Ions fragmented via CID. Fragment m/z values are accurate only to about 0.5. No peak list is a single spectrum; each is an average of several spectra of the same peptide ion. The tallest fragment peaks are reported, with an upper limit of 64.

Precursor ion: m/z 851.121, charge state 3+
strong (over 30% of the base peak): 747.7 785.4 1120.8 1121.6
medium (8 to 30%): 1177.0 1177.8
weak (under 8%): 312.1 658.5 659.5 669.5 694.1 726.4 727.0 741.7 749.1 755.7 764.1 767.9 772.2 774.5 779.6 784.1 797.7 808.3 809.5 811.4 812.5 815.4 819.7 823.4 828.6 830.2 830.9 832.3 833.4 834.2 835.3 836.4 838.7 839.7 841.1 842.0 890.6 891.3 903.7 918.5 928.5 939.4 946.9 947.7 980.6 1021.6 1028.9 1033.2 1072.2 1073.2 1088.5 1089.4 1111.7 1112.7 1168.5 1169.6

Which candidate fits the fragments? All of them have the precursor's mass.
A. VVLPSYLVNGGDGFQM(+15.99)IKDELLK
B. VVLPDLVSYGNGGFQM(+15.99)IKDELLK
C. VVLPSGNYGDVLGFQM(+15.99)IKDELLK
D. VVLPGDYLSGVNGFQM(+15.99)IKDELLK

A, which is VVLPSYLVNGGDGFQM(+15.99)IKDELLK. Matches among the b and y ions: 14 for A, 6 for B, 9 for C and 6 for D.

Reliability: 99%
Ion assignments: 669.5 [y(11)(2+)], 747.7 [y(20)(3+)], 784.1 [y(14)(2+)], 785.4 [y(21)(3+)], 841.1 [y(15)(2+)], 890.6 [y(16)(2+)], 946.9 [y(17)(2+)], 1028.9 [y(18)(2+)], 1072.2 [y(19)(2+)], 1111.7 [y(20)-18(2+)], 1120.8 [y(20)(2+)], 1177.0 [y(21)(2+)]